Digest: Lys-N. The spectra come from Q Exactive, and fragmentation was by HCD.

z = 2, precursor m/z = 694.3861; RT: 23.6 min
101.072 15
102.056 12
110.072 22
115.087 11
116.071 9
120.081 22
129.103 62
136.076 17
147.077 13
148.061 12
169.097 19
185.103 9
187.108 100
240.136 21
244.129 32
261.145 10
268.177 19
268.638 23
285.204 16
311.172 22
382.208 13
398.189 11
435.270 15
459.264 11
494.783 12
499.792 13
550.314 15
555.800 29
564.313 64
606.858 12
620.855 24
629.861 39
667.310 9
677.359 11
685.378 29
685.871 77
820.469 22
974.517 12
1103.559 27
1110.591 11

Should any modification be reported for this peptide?
No.

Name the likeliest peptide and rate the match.
KREVSLREEIE [probable]

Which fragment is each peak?
148.061: y1
261.145: y2
974.517: y8
1103.559: y9
285.204: b2
435.270: b7^2
499.792: b8^2
564.313: b9^2
620.855: b10^2
268.177: b2-17
1110.591: b9-17
555.800: b9-17^2
685.378: precursor-18^2
685.871: precursor-17^2
102.056: immonium E

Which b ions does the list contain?
b2, b7, b8, b9 and b10.

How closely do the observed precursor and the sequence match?
The computed m/z is 694.3806; the error is therefore +7.9 ppm.

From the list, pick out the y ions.
y1, y2, y8 and y9.

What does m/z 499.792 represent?
The identity of the m/z 499.792 peak is b8^2: the first 8 residues (KREVSLRE), charge 2+.